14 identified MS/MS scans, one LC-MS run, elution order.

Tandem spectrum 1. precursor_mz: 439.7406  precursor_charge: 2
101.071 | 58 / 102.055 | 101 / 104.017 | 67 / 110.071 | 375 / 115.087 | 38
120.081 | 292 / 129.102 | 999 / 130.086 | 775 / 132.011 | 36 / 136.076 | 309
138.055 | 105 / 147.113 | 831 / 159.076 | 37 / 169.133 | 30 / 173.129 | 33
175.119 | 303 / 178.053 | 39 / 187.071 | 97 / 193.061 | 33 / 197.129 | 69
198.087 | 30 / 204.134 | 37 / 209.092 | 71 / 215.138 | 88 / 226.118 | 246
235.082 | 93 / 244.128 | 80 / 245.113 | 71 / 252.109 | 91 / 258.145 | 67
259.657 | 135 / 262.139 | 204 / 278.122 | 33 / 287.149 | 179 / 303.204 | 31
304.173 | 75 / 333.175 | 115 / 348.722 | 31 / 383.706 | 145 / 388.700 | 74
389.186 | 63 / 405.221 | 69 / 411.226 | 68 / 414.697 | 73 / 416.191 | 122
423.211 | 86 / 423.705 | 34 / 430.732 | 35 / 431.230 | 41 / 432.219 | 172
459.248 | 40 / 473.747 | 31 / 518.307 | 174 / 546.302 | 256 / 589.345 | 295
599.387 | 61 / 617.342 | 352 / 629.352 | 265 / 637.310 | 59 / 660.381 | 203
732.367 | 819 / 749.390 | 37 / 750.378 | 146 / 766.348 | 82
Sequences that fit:
- FREIADK | good
Peak annotations: 102.055: imm(E) | 120.081: imm(F) | 129.102: y1-H2O | 130.086: y1-NH3 | 147.113: y1 | 159.076: int(AD-CO) | 187.071: int(AD) | 244.128: y2-H2O | 245.113: y2-NH3 | 262.139: y2 | 287.149: b2-NH3 | 304.173: b2 | 333.175: y3 | 405.221: a3 | 416.191: b3-NH3 | 430.732: precursor-H2O++ | 431.230: precursor-NH3++ | 518.307: a4 | 546.302: b4 | 589.345: a5 | 617.342: b5 | 732.367: b6

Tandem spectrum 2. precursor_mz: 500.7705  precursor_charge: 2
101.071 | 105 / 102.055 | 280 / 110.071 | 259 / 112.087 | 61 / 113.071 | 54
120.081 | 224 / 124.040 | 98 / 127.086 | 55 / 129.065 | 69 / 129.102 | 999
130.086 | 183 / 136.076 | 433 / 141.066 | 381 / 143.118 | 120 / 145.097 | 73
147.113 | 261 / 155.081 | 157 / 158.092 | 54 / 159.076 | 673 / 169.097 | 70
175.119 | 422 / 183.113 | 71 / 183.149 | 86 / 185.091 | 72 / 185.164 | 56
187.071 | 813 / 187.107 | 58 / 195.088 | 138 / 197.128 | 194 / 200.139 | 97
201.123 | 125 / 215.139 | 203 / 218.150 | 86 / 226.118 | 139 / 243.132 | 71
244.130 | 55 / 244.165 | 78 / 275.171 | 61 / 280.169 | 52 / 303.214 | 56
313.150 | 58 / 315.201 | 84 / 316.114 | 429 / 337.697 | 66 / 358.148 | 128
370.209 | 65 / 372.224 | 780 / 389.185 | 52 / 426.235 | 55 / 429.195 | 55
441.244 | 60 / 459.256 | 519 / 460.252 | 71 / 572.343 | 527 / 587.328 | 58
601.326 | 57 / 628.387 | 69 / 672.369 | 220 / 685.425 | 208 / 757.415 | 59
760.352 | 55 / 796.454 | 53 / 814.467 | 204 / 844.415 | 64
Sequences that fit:
- GEEIISPGAK | firm
Peak annotations: 101.071: int(GA-CO) | 102.055: imm(E) | 127.086: int(PG-CO) | 129.065: int(GA) | 129.102: y1-H2O | 130.086: y1-NH3 | 147.113: y1 | 155.081: int(PG) | 159.076: a2 | 185.091: int(SP) | 187.071: b2 | 200.139: y2-H2O | 201.123: y2-NH3 | 215.139: int(EI-CO) | 218.150: y2 | 226.118: int(PGA) | 243.132: int(EI) | 275.171: y3 | 313.150: int(SPGA) | 316.114: b3 | 372.224: y4 | 429.195: b4 | 441.244: y5-H2O | 459.256: y5 | 572.343: y6 | 685.425: y7 | 796.454: y8-H2O | 814.467: y8

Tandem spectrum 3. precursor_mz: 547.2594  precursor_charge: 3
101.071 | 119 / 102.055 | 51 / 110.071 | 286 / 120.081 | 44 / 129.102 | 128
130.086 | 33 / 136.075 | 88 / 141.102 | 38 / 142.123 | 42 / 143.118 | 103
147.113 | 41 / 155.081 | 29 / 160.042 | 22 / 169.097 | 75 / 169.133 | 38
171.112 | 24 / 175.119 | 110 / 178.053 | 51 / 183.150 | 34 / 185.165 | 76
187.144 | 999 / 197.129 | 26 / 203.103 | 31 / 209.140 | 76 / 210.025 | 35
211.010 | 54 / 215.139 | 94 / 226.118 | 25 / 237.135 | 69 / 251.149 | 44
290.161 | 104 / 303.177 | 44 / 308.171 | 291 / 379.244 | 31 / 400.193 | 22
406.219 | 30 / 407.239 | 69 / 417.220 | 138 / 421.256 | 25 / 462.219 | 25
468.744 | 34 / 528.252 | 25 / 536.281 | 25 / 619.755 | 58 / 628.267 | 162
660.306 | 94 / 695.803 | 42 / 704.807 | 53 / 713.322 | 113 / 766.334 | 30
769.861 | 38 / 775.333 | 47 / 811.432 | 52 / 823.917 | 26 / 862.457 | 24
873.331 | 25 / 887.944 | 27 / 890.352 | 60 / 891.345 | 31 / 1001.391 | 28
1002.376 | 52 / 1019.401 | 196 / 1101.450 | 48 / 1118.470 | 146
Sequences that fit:
- TLGLHVEDDNENQR | firm
Peak annotations: 101.071: imm(Q) | 102.055: imm(E) | 110.071: imm(H) | 143.118: int(LG-CO) | 171.112: int(LG) | 175.119: y1 | 187.144: a2 | 197.129: b2-H2O | 209.140: int(HV-CO) | 215.139: b2 | 237.135: int(HV) | 251.149: int(LH) | 303.177: y2 | 308.171: int(GLH) | 400.193: y3-NH3 | 407.239: int(GLHV) | 417.220: y3 | 421.256: int(LGLH) | 528.252: y4-H2O | 619.755: y10-NH3++ | 628.267: y10++ | 660.306: y5 | 704.807: y12-NH3++ | 713.322: y12++ | 769.861: y13++ | 775.333: y6 | 873.331: y7-NH3 | 890.352: y7 | 1001.391: y8-H2O | 1002.376: y8-NH3 | 1019.401: y8 | 1101.450: y9-NH3 | 1118.470: y9

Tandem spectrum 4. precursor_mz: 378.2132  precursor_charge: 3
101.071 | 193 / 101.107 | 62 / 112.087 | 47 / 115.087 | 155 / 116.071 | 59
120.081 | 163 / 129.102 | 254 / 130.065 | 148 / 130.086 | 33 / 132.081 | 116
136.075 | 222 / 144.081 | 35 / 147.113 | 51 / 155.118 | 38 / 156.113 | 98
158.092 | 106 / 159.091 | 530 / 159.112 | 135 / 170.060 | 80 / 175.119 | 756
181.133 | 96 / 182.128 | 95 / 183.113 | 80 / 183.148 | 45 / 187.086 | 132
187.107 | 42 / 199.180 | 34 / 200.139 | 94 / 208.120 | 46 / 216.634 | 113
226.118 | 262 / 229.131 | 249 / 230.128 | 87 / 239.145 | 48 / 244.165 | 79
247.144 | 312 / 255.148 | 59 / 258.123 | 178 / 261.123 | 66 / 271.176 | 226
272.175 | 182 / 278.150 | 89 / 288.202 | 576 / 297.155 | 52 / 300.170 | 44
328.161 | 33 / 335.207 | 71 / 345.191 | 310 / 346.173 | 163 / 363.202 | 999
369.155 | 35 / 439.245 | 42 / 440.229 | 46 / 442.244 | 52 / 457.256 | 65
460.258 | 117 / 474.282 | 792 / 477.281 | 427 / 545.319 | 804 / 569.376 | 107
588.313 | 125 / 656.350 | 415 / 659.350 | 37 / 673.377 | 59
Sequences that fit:
- KAYPQAWIR | firm
Peak annotations: 101.071: imm(Q) | 101.107: a1 | 112.087: imm(R-NH3) | 136.075: imm(Y) | 158.092: y1-NH3 | 159.091: imm(W) | 175.119: y1 | 182.128: b2-H2O | 183.113: b2-NH3 | 200.139: b2 | 226.118: int(PQ) | 229.131: y3-NH3++ | 230.128: int(AW-CO) | 258.123: int(AW) | 261.123: int(YP) | 271.176: y2-NH3 | 272.175: int(WI-CO) | 288.202: y2 | 297.155: int(PQA) | 300.170: int(WI) | 335.207: a3 | 345.191: b3-H2O | 346.173: b3-NH3 | 363.202: b3 | 442.244: b4-H2O | 457.256: y3-NH3 | 460.258: b4 | 474.282: y3 | 545.319: y4 | 588.313: b5 | 656.350: y5-NH3 | 659.350: b6 | 673.377: y5

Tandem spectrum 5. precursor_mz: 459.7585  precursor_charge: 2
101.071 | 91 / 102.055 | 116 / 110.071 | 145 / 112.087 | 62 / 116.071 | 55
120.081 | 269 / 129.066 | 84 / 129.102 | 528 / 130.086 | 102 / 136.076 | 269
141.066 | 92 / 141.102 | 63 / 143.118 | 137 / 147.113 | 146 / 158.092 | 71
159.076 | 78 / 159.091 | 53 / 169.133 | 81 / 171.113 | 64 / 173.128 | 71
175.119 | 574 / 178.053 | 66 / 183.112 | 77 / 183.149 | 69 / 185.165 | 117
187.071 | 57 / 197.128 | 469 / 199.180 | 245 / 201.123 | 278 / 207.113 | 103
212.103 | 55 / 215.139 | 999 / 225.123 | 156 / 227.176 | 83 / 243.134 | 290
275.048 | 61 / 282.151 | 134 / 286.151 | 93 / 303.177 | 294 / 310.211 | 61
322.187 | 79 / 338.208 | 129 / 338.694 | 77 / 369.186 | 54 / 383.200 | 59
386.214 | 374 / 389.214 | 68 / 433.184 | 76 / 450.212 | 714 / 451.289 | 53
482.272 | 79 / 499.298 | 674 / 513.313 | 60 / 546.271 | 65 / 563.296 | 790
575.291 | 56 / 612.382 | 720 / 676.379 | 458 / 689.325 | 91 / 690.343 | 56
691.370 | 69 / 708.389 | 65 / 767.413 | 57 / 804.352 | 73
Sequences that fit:
- ELLLM[Oxidation]QR | firm
Peak annotations: 101.071: imm(Q) | 102.055: a1 | 112.087: imm(R-NH3) | 158.092: y1-NH3 | 175.119: y1 | 199.180: int(LL-CO) | 215.139: a2 | 225.123: b2-H2O | 227.176: int(LL) | 243.134: b2 | 282.151: y4++ | 286.151: y2-NH3 | 303.177: y2 | 338.208: b3-H2O | 338.694: y5++ | 386.214: y3-CH4SO | 433.184: y3-NH3 | 450.212: y3 | 451.289: b4-H2O | 499.298: y4-CH4SO | 546.271: y4-NH3 | 563.296: y4 | 612.382: y5-CH4SO | 676.379: y5

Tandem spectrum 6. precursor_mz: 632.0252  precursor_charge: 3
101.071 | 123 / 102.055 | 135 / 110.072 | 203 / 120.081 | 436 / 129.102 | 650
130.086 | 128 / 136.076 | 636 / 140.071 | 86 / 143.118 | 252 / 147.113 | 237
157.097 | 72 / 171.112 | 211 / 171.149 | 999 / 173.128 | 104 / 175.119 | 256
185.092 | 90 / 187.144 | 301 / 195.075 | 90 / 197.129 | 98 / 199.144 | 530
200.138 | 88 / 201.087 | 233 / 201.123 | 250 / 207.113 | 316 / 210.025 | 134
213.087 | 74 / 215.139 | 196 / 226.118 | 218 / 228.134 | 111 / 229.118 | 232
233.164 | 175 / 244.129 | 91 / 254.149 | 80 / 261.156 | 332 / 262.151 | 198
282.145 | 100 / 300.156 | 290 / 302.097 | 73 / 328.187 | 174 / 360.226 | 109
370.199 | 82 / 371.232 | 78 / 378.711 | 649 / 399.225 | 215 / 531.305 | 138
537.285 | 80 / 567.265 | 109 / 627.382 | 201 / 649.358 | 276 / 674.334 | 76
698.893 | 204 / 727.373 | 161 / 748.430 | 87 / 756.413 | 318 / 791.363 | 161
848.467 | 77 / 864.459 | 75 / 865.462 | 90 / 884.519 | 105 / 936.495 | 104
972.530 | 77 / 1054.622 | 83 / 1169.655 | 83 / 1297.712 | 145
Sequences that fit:
- VVEAVVGADGIEKPAVVNK | firm
Peak annotations: 102.055: imm(E) | 129.102: y1-H2O | 130.086: y1-NH3 | 147.113: y1 | 171.149: a2 | 199.144: b2 | 228.134: int(VGA) | 244.129: y2-NH3 | 261.156: y2 | 282.145: int(VEA-H2O) | 300.156: int(VEA) | 328.187: b3 | 360.226: y3 | 371.232: a4 | 399.225: b4 | 627.382: y6 | 649.358: y13++ | 698.893: y14++ | 748.430: y15++ | 848.467: y17++ | 884.519: y8 | 1054.622: y10 | 1169.655: y11 | 1297.712: y13

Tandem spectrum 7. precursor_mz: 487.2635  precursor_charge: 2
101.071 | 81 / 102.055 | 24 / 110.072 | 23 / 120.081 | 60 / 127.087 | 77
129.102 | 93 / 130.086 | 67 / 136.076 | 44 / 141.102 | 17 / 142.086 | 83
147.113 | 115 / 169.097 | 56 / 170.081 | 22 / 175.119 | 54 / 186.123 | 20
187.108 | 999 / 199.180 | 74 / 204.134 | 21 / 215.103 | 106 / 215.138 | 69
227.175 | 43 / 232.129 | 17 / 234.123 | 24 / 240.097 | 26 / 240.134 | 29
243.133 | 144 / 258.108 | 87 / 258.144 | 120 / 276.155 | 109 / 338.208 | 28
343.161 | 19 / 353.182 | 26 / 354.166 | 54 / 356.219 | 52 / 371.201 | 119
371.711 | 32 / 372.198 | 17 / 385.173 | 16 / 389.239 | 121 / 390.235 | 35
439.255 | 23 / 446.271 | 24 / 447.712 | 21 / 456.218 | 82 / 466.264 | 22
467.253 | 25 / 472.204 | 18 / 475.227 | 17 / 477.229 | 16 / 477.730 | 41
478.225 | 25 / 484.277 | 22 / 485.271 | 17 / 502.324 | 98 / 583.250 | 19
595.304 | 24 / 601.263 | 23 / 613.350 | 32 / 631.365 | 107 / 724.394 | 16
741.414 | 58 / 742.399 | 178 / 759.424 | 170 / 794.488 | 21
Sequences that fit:
- DVQELLEK | firm
Peak annotations: 101.071: imm(Q) | 102.055: imm(E) | 129.102: y1-H2O | 130.086: y1-NH3 | 147.113: y1 | 187.108: a2 | 199.180: int(LL-CO) | 215.103: b2 | 215.138: int(EL-CO) | 227.175: int(LL) | 240.097: int(QE-H2O) | 243.133: int(EL) | 258.108: int(QE) | 258.144: y2-H2O | 276.155: y2 | 338.208: int(ELL-H2O) | 343.161: b3 | 356.219: int(ELL) | 389.239: y3 | 472.204: b4 | 484.277: int(QELL) | 502.324: y4 | 613.350: y5-H2O | 631.365: y5 | 741.414: y6-H2O | 742.399: y6-NH3 | 759.424: y6

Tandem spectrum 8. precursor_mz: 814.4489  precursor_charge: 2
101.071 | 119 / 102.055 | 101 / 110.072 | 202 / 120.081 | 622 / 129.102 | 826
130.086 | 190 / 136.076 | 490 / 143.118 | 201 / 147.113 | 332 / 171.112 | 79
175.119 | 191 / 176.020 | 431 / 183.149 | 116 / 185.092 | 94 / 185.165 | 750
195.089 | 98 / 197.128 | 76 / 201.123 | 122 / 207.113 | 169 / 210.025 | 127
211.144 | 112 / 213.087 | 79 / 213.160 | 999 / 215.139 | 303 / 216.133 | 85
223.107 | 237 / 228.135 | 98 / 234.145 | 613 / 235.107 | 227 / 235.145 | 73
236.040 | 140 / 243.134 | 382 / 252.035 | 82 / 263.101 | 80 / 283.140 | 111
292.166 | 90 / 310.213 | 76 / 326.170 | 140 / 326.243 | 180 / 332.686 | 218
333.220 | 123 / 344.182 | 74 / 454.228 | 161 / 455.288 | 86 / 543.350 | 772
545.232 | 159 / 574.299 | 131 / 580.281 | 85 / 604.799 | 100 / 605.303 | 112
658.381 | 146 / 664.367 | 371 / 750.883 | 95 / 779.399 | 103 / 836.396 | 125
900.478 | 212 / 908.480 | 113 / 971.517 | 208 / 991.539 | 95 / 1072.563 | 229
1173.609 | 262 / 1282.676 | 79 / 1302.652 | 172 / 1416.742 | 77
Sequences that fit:
- LVIETTANQDPLVSK | firm
Peak annotations: 101.071: imm(Q) | 102.055: imm(E) | 129.102: y1-H2O | 130.086: y1-NH3 | 147.113: y1 | 185.165: a2 | 213.160: b2 | 216.133: y2-H2O | 234.145: y2 | 310.213: int(PLV) | 326.170: int(DPL) | 326.243: b3 | 344.182: int(IET) | 454.228: int(QDPL) | 455.288: b4 | 543.350: y5 | 658.381: y6 | 900.478: y8 | 971.517: y9 | 1072.563: y10 | 1173.609: y11 | 1302.652: y12

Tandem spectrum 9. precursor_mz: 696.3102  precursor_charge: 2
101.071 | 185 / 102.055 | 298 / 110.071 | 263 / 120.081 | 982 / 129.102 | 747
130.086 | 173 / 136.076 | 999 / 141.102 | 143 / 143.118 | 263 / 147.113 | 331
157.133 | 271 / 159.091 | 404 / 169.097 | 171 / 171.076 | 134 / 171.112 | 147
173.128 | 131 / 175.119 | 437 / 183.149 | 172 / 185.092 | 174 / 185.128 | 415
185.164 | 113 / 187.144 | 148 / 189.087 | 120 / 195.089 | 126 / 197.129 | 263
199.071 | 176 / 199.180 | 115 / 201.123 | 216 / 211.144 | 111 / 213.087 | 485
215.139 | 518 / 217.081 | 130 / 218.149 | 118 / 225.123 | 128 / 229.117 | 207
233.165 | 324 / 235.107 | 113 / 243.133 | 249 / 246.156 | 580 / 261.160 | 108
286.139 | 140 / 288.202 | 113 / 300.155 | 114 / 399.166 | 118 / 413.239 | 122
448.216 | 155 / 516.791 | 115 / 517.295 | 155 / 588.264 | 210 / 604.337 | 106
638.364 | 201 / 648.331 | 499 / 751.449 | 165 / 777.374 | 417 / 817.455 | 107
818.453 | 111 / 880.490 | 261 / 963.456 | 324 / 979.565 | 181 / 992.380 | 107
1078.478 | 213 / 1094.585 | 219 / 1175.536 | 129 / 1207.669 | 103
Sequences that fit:
- ESPDWESLSDAR | firm
Peak annotations: 102.055: a1 | 159.091: imm(W) | 175.119: y1 | 189.087: a2 | 199.071: b2-H2O | 217.081: b2 | 246.156: y2 | 286.139: a3 | 399.166: int(PDW) | 448.216: y4 | 588.264: y10++ | 648.331: y6 | 777.374: y7 | 963.456: y8 | 1078.478: y9 | 1175.536: y10

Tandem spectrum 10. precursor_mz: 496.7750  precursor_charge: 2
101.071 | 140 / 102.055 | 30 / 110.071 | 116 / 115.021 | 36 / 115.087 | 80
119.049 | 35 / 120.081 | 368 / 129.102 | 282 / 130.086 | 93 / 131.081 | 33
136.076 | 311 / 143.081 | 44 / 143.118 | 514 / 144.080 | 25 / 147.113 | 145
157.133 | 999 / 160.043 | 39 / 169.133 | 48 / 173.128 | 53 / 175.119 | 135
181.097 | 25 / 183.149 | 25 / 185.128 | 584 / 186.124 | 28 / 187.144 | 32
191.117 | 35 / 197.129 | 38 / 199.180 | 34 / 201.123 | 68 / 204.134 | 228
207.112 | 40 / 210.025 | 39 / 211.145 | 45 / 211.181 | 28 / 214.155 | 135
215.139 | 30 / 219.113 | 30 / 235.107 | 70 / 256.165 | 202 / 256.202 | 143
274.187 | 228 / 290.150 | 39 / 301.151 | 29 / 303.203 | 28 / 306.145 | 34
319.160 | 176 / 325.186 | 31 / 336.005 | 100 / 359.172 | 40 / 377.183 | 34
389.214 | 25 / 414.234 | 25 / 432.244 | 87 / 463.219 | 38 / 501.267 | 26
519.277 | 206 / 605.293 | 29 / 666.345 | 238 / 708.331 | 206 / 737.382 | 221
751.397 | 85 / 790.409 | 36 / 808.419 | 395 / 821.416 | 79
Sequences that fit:
- ALAAFSLDGK | firm
Peak annotations: 115.087: int(AA-CO) | 120.081: imm(F) | 129.102: y1-H2O | 130.086: y1-NH3 | 143.081: int(AA) | 147.113: y1 | 157.133: a2 | 173.128: int(SL-CO) | 185.128: b2 | 186.124: y2-H2O | 191.117: int(AF-CO) | 201.123: int(SL) | 204.134: y2 | 207.112: int(FS-CO) | 219.113: int(AF) | 235.107: int(FS) | 256.165: b3 | 290.150: int(AAF) | 301.151: y3-H2O | 306.145: int(AFS) | 319.160: y3 | 377.183: int(AAFS) | 414.234: y4-H2O | 432.244: y4 | 463.219: int(FSLD) | 501.267: y5-H2O | 519.277: y5 | 666.345: y6 | 737.382: y7 | 790.409: y8-H2O | 808.419: y8

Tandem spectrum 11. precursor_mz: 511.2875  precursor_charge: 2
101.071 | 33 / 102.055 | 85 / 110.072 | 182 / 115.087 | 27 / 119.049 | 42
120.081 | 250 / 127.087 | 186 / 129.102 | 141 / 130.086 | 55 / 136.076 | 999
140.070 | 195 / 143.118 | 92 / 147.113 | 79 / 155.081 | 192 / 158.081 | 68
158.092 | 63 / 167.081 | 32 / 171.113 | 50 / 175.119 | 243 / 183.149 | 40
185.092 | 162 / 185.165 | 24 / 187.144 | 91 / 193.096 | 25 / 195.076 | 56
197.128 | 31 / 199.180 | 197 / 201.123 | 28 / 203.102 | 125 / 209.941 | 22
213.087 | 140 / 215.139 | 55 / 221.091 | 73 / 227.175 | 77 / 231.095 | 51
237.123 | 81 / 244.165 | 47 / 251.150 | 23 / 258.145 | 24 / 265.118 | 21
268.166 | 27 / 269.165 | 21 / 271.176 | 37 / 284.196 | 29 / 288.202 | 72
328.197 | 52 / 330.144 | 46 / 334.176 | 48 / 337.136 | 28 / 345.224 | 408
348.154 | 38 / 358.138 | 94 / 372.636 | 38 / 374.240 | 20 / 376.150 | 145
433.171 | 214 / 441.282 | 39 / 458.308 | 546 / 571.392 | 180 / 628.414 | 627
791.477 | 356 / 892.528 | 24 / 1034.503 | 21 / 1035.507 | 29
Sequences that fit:
- ETYGLLGLR | firm
Peak annotations: 102.055: a1 | 136.076: imm(Y) | 143.118: int(GL-CO) | 158.092: y1-NH3 | 171.113: int(GL) | 175.119: y1 | 193.096: int(YG-CO) | 199.180: int(LL-CO) | 203.102: a2 | 213.087: b2-H2O | 221.091: int(YG) | 227.175: int(LL) | 231.095: b2 | 237.123: int(TY-CO) | 265.118: int(TY) | 271.176: y2-NH3 | 284.196: int(GLL) | 288.202: y2 | 328.197: y3-NH3 | 334.176: int(YGL) | 345.224: y3 | 376.150: b3-H2O | 433.171: b4-H2O | 441.282: y4-NH3 | 458.308: y4 | 571.392: y5 | 628.414: y6 | 791.477: y7 | 892.528: y8

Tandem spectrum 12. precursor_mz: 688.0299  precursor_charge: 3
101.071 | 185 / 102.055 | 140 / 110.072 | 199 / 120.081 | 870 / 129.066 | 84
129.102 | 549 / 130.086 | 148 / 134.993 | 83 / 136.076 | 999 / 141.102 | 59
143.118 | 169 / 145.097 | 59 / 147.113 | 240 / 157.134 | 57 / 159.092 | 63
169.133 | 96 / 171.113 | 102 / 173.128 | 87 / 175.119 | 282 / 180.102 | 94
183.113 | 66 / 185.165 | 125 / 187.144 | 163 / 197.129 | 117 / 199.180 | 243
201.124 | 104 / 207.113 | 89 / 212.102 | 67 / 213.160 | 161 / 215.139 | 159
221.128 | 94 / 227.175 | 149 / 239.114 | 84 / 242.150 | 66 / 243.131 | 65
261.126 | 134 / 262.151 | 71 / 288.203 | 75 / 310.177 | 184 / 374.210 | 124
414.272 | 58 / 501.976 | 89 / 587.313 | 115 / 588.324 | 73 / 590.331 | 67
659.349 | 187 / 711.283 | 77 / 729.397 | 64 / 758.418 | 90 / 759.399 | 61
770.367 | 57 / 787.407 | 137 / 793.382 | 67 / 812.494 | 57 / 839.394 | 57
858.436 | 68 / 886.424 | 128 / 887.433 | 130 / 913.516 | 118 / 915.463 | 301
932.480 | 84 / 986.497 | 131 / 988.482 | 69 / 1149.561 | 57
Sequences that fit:
- IGAIM[Oxidation]GLGLAYAGAQNEQIR | firm
Peak annotations: 101.071: imm(Q) | 102.055: imm(E) | 136.076: imm(Y) | 143.118: a2 | 171.113: b2 | 175.119: y1 | 242.150: b3 | 288.203: y2 | 659.349: y5 | 729.397: b8 | 770.367: y6-NH3 | 787.407: y6 | 858.436: y7 | 913.516: b10 | 915.463: y8 | 986.497: y9 | 1149.561: y10

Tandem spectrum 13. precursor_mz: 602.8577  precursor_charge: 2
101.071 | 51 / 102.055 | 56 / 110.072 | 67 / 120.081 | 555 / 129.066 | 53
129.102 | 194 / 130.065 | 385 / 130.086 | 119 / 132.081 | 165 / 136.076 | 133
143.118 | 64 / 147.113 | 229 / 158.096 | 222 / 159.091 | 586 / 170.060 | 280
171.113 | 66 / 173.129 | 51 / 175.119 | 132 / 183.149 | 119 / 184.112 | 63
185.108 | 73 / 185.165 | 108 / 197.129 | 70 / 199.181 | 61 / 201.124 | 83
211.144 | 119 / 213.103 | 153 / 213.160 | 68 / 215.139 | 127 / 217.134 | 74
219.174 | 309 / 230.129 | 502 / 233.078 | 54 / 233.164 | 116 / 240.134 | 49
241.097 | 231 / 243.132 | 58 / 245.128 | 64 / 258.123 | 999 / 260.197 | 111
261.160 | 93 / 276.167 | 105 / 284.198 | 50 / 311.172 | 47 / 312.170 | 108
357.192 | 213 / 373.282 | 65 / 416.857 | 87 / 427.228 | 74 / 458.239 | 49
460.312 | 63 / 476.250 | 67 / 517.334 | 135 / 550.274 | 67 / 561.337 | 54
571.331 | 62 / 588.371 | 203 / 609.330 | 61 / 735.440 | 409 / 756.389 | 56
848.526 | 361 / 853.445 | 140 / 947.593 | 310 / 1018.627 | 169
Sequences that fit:
- WAVLFAGSLLK | firm
Peak annotations: 101.071: int(AG-CO) | 120.081: imm(F) | 129.066: int(AG) | 129.102: y1-H2O | 130.086: y1-NH3 | 143.118: int(AV-CO) | 147.113: y1 | 159.091: imm(W) | 171.113: int(AV) | 173.129: int(SL-CO) | 185.165: int(VL-CO) | 201.124: int(SL) | 213.160: int(VL) | 230.129: a2 | 233.164: int(LF-CO) | 258.123: b2 | 260.197: y2 | 261.160: int(LF) | 284.198: int(AVL) | 357.192: b3 | 373.282: y3 | 460.312: y4 | 517.334: y5 | 588.371: y6 | 735.440: y7 | 848.526: y8 | 947.593: y9 | 1018.627: y10

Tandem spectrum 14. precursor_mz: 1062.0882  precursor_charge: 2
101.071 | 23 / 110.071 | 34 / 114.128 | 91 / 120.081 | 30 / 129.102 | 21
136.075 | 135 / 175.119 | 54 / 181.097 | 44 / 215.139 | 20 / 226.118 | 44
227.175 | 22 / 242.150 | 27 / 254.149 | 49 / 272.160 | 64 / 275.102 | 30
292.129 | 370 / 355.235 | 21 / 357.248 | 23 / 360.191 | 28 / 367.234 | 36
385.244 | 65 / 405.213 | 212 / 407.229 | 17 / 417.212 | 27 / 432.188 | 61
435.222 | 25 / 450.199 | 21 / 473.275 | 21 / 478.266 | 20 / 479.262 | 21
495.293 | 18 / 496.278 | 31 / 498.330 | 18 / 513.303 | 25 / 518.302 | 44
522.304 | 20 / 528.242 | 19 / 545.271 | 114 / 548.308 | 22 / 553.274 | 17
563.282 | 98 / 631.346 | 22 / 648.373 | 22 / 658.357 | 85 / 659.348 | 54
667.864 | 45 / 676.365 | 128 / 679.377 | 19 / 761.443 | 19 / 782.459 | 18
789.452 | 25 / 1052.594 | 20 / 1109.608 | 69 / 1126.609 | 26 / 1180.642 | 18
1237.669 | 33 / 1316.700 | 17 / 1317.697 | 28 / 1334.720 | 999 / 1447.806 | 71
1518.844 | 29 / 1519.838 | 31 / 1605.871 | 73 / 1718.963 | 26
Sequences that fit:
- YQIISAIPGAGGGGVFLTFVR | firm
Peak annotations: 101.071: imm(Q) | 120.081: imm(F) | 136.075: imm(Y) | 175.119: y1 | 215.139: int(LT) | 226.118: int(PGA) | 227.175: int(II) | 242.150: int(QI) | 254.149: int(ISA-H2O) | 272.160: int(ISA) | 275.102: b2-NH3 | 292.129: b2 | 355.235: int(QII) | 385.244: int(IISA) | 405.213: b3 | 518.302: b4 | 522.304: y4 | 648.373: a6 | 658.357: b6-H2O | 659.348: b6-NH3 | 667.864: y14++ | 676.365: b6 | 782.459: y6 | 789.452: b7 | 1052.594: y10 | 1109.608: y11 | 1180.642: y12 | 1237.669: y13 | 1316.700: y14-H2O | 1317.697: y14-NH3 | 1334.720: y14 | 1447.806: y15 | 1518.844: y16 | 1519.838: y16 iso1 | 1605.871: y17 | 1718.963: y18

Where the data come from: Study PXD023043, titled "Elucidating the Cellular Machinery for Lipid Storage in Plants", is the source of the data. Taxonomy: Nicotiana benthamiana. Experimental condition: material: leaf GFP affinity capture eluate; extract: GFP-Trap pull-down, in-gel trypsin digest. The proteins underwent trypsin digestion. Run on Q Exactive.